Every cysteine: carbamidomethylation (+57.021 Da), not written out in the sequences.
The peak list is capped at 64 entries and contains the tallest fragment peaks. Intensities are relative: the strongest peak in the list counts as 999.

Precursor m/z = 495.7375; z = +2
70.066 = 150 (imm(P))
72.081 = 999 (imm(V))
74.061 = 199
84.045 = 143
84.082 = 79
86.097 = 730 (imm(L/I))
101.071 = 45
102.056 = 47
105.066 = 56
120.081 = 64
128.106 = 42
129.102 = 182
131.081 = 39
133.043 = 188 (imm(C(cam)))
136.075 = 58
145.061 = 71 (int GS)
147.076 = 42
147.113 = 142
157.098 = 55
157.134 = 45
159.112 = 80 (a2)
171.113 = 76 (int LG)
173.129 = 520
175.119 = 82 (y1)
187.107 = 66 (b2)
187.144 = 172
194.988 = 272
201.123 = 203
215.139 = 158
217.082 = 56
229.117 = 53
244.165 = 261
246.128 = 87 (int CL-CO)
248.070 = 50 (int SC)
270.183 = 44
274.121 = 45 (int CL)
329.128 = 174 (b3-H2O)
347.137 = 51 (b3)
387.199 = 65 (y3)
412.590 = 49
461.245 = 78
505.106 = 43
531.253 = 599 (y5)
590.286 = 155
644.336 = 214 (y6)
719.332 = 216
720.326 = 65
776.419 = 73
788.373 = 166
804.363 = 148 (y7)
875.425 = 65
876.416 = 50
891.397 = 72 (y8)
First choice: VSCLGSPDR
Certainty: almost certain
PTMs: only the fixed ones; Formula: C39H67N13O15S; Precursor mass error: +0.4 ppm; Backbone bonds with an ion: 6 of 8; Measured neutral mass: 989.460 Da; Order not shown by the fragments: G5-S6, P7-D8

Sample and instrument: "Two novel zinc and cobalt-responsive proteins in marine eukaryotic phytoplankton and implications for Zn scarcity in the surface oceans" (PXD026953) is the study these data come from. The study asks how marine diatoms respond at the proteome level to scarce zinc and cobalt, and identifies two Zn/Co responsive proteins (ZCRP-A and ZCRP-B). In this dataset, Thalassiosira pseudonana cultures grown with added zinc (no cobalt) or with a range of added cobalt (no zinc) were analysed by label-free global proteomics. Conditions of this sample: organism: Thalassiosira pseudonana; strain: CCMP1335; material: whole cells; treatment: zinc added (no cobalt); time: log phase; medium: EDTA-buffered trace metal seawater medium. The sample was digested using trypsin. Instrument | Q Exactive.